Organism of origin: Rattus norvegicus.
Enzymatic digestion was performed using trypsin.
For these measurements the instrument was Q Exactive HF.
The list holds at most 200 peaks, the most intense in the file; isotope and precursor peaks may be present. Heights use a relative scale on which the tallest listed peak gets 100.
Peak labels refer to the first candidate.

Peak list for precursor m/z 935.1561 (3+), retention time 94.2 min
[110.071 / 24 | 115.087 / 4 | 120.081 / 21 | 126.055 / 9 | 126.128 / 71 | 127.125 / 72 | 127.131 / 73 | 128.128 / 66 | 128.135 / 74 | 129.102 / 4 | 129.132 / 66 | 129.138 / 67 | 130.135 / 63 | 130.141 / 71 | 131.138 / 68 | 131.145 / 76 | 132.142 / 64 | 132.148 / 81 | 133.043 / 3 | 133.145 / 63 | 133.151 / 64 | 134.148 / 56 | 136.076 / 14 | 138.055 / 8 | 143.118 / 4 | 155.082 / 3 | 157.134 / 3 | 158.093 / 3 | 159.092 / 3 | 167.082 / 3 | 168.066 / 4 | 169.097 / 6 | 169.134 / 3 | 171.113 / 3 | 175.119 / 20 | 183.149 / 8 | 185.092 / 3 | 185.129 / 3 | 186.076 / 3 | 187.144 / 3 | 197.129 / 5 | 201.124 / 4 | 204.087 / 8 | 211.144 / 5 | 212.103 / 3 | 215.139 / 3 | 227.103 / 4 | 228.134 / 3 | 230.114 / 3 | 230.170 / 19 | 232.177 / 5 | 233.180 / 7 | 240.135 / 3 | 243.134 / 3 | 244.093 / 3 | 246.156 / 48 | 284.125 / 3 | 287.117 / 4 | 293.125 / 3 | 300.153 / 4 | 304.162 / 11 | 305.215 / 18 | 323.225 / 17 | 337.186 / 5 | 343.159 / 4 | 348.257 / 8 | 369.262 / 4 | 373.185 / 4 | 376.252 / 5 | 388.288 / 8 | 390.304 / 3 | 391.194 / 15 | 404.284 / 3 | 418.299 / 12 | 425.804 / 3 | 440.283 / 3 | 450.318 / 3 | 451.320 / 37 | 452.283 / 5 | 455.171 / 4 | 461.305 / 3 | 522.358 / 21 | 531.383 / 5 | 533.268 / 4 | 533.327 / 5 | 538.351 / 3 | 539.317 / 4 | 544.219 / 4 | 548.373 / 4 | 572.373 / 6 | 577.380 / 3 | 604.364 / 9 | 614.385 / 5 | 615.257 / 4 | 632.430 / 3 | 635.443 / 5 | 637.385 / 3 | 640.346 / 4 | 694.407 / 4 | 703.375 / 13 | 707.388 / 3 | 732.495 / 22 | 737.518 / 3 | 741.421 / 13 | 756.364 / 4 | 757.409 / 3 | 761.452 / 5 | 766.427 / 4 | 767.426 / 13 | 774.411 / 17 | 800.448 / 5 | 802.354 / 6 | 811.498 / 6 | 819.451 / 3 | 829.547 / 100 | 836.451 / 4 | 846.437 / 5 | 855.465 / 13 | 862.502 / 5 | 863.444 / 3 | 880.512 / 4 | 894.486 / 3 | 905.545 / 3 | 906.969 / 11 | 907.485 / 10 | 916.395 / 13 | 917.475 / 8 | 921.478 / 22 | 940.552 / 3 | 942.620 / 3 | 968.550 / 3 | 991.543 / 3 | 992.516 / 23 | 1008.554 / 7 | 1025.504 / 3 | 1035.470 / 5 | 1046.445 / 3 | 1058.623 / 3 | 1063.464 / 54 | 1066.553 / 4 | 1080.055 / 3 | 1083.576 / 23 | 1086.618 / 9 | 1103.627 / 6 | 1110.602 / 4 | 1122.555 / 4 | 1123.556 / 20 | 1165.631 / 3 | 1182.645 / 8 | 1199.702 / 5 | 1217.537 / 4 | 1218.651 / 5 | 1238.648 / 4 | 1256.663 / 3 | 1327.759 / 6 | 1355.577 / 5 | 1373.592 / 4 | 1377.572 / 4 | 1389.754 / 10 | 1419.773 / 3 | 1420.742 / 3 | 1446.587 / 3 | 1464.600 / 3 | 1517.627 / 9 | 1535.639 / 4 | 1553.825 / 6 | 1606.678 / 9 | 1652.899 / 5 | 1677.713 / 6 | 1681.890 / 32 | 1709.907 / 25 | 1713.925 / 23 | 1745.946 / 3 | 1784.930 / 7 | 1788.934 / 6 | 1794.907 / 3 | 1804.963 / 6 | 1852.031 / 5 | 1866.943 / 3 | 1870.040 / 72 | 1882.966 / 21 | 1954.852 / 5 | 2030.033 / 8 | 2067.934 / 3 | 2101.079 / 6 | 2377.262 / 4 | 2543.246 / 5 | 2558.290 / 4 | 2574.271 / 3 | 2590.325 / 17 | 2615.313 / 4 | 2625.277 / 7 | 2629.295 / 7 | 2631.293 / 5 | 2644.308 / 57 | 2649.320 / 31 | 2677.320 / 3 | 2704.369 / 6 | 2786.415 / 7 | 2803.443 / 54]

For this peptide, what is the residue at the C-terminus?
K = lysine.

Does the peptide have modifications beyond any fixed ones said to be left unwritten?
Yes: carbamidomethylation on C12 and a TMTpro tag on K24.

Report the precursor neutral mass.
Subtract 1.00728 from the m/z and multiply the result by 3: 2802.446 Da.

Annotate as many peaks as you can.
451.32: y1
522.36: y2
635.44: y3
732.50: y4
829.55: y5
1256.66: y21^2
204.09: b4^2
802.35: b7
916.40: b8
1063.46: b9
1217.54: b11
1377.57: b12
1464.60: b13
1535.64: b14
1606.68: b15
1677.71: b16
1046.45: b9-NH3
1446.59: b13-H2O
1517.63: b14-H2O
1035.47: a9
2803.44: precursor
212.10: int(SAA-H2O)
230.11: int(SAA)
544.22: int(PGC[Carbamidomethyl]SAA)
110.07: imm H
120.08: imm F
133.04: imm C(cam)
305.22: whole tag
126.13: tag reporter
127.13: tag reporter
127.13: tag reporter
128.13: tag reporter
128.14: tag reporter
129.13: tag reporter
129.14: tag reporter
130.14: tag reporter
130.14: tag reporter
131.14: tag reporter
131.15: tag reporter
132.14: tag reporter
132.15: tag reporter
133.15: tag reporter
133.15: tag reporter
134.15: tag reporter

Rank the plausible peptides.
HGPDTFFNFPGC[Carbamidomethyl]SAAAIALPPIAK[TMTpro]
Estimated probability: 99%

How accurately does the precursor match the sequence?
Error -0.8 ppm vs. calculated m/z 935.1569.

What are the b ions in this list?
b4, b7, b8, b9, b11, b12, b13, b14, b15 and b16.

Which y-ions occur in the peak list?
y1, y2, y3, y4, y5 and y21.

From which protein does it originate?
Neurobeachin (Nbea, A0A8I6AP41), residues 219 to 242.